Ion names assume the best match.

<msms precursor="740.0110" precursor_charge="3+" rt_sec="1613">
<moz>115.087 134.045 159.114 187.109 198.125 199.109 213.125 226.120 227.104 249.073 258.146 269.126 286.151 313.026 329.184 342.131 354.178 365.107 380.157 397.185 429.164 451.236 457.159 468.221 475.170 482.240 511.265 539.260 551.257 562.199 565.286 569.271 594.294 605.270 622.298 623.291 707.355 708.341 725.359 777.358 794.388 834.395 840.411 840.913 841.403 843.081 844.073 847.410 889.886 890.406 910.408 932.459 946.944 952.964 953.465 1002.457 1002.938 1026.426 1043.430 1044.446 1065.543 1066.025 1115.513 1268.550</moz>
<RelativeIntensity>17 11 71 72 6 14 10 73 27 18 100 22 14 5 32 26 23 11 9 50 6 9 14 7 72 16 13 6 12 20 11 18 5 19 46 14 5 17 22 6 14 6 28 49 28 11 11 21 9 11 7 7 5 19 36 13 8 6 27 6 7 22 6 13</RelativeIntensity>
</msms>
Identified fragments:
134.045 y1+ +D
249.073 y2+ +D
475.170 y4+ +PE
562.199 y5+ +S
1043.430 y9+
1268.550 y11+ +PQ
187.109 b2+ +SV
258.146 b3+ +A
329.184 b4+ +A
725.359 b8+
457.159 y4-H2O+
707.355 b8-H2O+
708.341 b8-NH3+
932.459 b10-H2O+
159.114 a2+
226.120 internal-APG
269.126 internal-PGN
342.131 internal-PED
354.178 internal-QPQ
397.185 internal-PGNQ
429.164 internal-SPED
468.221 internal-NQPQ
482.240 internal-QPQQ
569.271 internal-PQQQS
622.298 internal-PGNQPQ
Rank 1: SVAAPGNQPQPQPQQQSPEDD
Match probability: 0.99
Formula: C91H140N28O37 | Calculated mass: 2216.9934 Da | Precursor mass error: +8.0 ppm | Explained intensity: 60% | Taxon: Homo sapiens | Observed mass: 2217.011 Da

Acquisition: In terms of species, the sample is from Homo sapiens. Fragmentation method: HCD.